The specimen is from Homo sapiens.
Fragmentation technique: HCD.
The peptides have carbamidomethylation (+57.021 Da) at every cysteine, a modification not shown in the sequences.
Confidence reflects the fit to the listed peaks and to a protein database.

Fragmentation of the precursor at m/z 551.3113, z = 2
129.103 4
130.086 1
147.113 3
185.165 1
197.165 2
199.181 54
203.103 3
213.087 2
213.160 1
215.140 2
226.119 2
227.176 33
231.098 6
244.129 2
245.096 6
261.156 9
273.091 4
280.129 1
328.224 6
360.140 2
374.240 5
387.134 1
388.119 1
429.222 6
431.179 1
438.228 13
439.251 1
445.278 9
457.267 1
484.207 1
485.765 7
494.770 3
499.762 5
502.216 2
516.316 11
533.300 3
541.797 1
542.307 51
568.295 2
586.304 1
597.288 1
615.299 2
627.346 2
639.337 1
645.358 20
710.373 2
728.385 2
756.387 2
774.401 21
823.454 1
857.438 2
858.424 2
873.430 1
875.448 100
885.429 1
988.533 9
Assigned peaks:
147.11	y(1)
261.16	y(2)
374.24	y(3)
445.28	y(4)
516.32	y(5)
645.36	y(6)
774.40	y(7)
875.45	y(8)
438.23	y(8)^2
988.53	y(9)
494.77	y(9)^2
227.18	b(2)
328.22	b(3)
457.27	b(4)
586.30	b(5)
728.39	b(7)
129.10	y(1)-H2O
130.09	y(1)-NH3
244.13	y(2)-NH3
627.35	y(6)-H2O
756.39	y(7)-H2O
857.44	y(8)-H2O
858.42	y(8)-NH3
429.22	y(8)-H2O^2
485.77	y(9)-H2O^2
439.25	b(4)-H2O
568.30	b(5)-H2O
639.34	b(6)-H2O
710.37	b(7)-H2O
823.45	b(8)-H2O
199.18	a(2)
542.31	precursor-H2O^2
203.10	TE-CO internal
213.09	TE-H2O internal
215.14	LT internal
231.10	TE internal
360.14	TEE internal
431.18	TEEA internal
Possible identities:
#1 LLTEEAALNK - confident, 99%
Molecular formula: C48H84N12O17 | Calculated mass: 1100.6077 Da | Mass error: +0.3 ppm | Share of listed intensity explained: 91% | Observed mass: 1100.608 Da | Residues the ladder does not order: none